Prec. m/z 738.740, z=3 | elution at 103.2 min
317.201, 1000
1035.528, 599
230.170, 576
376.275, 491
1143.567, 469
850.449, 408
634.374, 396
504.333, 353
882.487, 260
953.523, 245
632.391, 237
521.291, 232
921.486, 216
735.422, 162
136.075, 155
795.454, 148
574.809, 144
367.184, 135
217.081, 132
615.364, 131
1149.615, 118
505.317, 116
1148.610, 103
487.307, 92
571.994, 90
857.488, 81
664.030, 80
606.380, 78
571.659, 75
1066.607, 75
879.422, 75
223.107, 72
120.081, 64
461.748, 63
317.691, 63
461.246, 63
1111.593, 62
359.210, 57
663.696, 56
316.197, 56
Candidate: [TMT6plex]-SFGITDANLLASYQQK[TMT6plex]
Match probability: 99%
Competing matches: -
Molecular formula: C94[13C]8H162N22[15N]2O30; Calculated mass: 2213.2098 Da; Matched intensity: 78%; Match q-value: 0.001
Peak identities: 120.081 immonium F; 136.075 immonium Y; 217.081 internal-TD; 230.170 tag ion; 317.201 b1; 376.275 y1; 487.307 y2-NH3; 504.333 y2; 521.291 b3; 606.380 a4; 615.364 y3-NH3; 632.391 y3; 634.374 b4; 735.422 b5; 795.454 y4; 850.449 b6; 882.487 y5; 921.486 b7; 953.523 y6; 1035.528 b8; 1066.607 y7; 1148.610 b9; 1149.615 b9+i

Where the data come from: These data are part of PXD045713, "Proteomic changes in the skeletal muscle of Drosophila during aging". The sample was prepared from Drosophila melanogaster. Experimental condition: run type: fraction series; strain: w1118; material: thorax (skeletal muscle), male; mixed conditions: age 1 week and 8 weeks; fraction: 3. Digestion: trypsin. Precursors were fragmented using HCD; instrument: Orbitrap Fusion.